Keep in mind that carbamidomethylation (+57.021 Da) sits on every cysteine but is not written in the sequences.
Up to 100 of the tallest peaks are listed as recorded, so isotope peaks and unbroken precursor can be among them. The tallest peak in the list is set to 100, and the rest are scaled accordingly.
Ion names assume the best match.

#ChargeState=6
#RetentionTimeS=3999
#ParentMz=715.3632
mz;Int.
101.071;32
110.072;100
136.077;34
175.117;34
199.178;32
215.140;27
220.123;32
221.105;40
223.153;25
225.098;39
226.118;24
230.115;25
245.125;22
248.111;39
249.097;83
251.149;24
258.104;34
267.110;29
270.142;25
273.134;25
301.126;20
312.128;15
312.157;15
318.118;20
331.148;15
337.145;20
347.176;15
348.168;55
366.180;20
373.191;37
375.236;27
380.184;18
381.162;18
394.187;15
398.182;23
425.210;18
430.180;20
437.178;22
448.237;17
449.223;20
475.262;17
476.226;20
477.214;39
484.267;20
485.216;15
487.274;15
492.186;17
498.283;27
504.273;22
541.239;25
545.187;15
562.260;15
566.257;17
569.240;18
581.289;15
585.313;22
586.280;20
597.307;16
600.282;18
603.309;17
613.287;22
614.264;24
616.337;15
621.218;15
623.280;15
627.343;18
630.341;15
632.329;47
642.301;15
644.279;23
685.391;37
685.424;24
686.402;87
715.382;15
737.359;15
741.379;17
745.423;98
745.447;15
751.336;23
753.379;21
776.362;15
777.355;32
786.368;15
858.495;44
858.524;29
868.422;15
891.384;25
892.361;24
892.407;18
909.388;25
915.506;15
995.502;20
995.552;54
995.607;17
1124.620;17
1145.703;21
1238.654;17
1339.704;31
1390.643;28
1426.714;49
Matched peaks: [(101.07, "a1"), (110.07, "imm(H)"), (136.08, "imm(Y)"), (175.12, "y1"), (215.14, "int LT"), (223.15, "int HL-CO"), (225.10, "int SH"), (245.13, "y2-NH3"), (248.11, "b2-H2O"), (249.10, "b2-NH3"), (251.15, "int HL"), (273.13, "int HY-CO"), (301.13, "int HY"), (312.13, "int SHS"), (347.18, "b3-H2O"), (348.17, "b3-NH3"), (373.19, "int QML"), (375.24, "y3"), (425.21, "int HSSL"), (476.23, "b4-H2O"), (477.21, "b4-NH3"), (498.28, "y8 2+"), (504.27, "y4"), (613.29, "b5-H2O"), (614.26, "b5-NH3"), (632.33, "y5"), (745.42, "y6"), (776.36, "b6-H2O"), (858.50, "y7"), (891.38, "b7-H2O"), (892.36, "b7-NH3"), (909.39, "b7"), (995.55, "y8"), (1124.62, "y9"), (1238.65, "y10"), (1339.70, "y11"), (1390.64, "b11-NH3"), (1426.71, "y12")]
Plausible peptides:
* QHVEHYDKIQELTQMLQESHSSLVSTNEHLLQELSR | 90%
Mods: none | Elemental formula: C183H292N54O63S | Calculated monoisotopic mass: 4286.1026 Da | Cleavages seen: 12 of 35 | Species: Mus musculus | Measured neutral mass: 4286.136 Da | Residues the ladder does not order: Q1-D7, K8-V24, L34-S35

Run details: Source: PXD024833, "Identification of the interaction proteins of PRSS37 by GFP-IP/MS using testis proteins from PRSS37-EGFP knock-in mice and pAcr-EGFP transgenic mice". The sample material stems from Mus musculus. The sample: material: testis; genotype: PRSS37-EGFP knock-in heterozygous; extract: anti-GFP immunoprecipitation. Digestion: trypsin. Note that the instrument was TripleTOF 5600.